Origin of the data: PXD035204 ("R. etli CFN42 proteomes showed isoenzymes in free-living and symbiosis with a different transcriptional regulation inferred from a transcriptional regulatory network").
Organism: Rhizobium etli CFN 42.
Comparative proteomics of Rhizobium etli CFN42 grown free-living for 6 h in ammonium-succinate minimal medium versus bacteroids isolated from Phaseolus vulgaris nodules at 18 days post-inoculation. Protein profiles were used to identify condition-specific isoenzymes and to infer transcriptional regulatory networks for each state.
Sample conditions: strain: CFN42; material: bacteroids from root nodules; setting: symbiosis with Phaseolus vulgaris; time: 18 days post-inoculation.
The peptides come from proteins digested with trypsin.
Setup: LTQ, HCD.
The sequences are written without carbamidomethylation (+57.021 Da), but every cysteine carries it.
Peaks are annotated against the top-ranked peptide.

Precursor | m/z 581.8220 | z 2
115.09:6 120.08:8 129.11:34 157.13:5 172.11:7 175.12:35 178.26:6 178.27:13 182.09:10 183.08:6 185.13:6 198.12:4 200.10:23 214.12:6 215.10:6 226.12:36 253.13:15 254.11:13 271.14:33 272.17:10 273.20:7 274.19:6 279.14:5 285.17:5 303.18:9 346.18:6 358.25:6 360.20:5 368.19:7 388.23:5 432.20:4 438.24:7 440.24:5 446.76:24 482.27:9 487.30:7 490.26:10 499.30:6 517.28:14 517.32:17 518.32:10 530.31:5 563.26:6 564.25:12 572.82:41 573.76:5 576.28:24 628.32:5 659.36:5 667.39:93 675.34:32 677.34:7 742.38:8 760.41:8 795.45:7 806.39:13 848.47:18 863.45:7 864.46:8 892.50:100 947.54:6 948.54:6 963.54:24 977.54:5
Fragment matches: 892.50 = y8+; 667.39 = y6+; 572.82 = parent-H2O++; 226.12 = int PQ; 175.12 = y1+; 271.14 = b3+; 446.76 = y8++; 963.54 = y9+; 576.28 = b6-NH3+; 200.10 = b2+; 253.13 = b3-H2O+; 254.11 = b3-NH3+; 182.09 = b2-H2O+; 272.17 = y2+; 482.27 = y9++; 172.11 = a2+; 438.24 = y8-NH3++; 368.19 = b4+; 795.45 = y7+; 183.08 = b2-NH3+; 499.30 = y4+; 198.12 = int PQ-CO
Peptide: QAAPQPANLPR [high, 99%]
Molecular formula: C50H83N17O15; Backbone bonds with an ion: 7 of 10; Measured neutral mass: 1161.629 Da; Order not fixed by the main ion series: Q1-A2, P6-A7, N8-L9